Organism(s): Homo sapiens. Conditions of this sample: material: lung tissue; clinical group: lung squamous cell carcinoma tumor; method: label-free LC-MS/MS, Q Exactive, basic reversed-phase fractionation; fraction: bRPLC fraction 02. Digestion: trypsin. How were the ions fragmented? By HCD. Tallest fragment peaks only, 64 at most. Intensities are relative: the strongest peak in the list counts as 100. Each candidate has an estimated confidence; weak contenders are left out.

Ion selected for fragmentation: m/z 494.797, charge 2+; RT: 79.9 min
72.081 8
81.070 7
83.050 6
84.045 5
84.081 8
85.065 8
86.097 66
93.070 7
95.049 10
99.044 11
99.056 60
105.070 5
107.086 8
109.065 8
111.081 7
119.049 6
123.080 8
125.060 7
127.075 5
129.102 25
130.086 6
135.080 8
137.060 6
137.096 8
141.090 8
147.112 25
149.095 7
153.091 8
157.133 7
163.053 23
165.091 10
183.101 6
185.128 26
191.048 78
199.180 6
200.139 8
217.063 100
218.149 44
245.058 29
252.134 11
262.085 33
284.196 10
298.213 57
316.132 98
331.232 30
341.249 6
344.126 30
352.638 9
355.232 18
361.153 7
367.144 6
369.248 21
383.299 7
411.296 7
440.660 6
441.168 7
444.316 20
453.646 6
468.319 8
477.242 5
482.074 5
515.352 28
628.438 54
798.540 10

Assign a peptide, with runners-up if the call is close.
[Carbamyl]-M[Oxidation]AVLALLAK
Certainty: secure

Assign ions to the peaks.
imm V	72.081
imm K-NH3	84.081
imm L/I	86.097
y1-H2O	129.102
y1-NH3	130.086
y1	147.112
a1	163.053
b1	191.048
y2-H2O	200.139
y2	218.149
b2	262.085
internal AVL	284.196
internal LAL	298.213
y3	331.232
internal AVLA	355.232
b3	361.153
internal ALLA	369.248
internal LALL	411.296
y4	444.316
y5	515.352
y6	628.438
y8	798.540